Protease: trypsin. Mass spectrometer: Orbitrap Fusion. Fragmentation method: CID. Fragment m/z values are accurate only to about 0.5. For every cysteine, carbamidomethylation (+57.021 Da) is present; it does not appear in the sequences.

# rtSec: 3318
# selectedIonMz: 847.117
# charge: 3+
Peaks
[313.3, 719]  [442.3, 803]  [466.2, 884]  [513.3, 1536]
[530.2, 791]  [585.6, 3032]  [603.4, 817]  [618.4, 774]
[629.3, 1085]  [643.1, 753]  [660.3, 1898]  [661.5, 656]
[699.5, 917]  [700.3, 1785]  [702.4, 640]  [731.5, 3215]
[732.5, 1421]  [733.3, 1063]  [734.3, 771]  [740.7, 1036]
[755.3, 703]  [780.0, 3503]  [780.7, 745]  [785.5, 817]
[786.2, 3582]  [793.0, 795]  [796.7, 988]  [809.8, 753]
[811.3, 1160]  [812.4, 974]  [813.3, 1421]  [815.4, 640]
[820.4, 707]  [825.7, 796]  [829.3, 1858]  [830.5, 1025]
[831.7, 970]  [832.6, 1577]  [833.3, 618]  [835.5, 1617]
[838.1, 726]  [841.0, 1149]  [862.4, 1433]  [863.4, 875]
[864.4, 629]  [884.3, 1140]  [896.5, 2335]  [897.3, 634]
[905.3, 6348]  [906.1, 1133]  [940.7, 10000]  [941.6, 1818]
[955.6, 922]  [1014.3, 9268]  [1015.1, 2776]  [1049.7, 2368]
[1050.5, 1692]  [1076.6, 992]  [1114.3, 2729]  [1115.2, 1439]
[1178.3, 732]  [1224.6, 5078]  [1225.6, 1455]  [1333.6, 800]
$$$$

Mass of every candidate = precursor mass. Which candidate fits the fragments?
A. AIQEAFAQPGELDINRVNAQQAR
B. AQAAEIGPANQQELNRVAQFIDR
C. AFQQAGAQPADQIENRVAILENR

AIQEAFAQPGELDINRVNAQQAR, option A.

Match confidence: confident, 99%
Assigned peaks: b3 (313.3) | b4 (442.3) | b5 (513.3) | y10 2+ (585.6) | y11 2+ (643.1) | b6 (660.3) | b6 isotope (661.5) | y12 2+ (699.5) | y19 3+ (700.3) | b7 (731.5) | b7 isotope (732.5) | y15 2+ (841.0) | y16 2+ (905.3) | y17 2+ (940.7) | y18 2+ (1014.3) | y19 2+ (1049.7) | y20 2+ (1114.3) | y21 2+ (1178.3)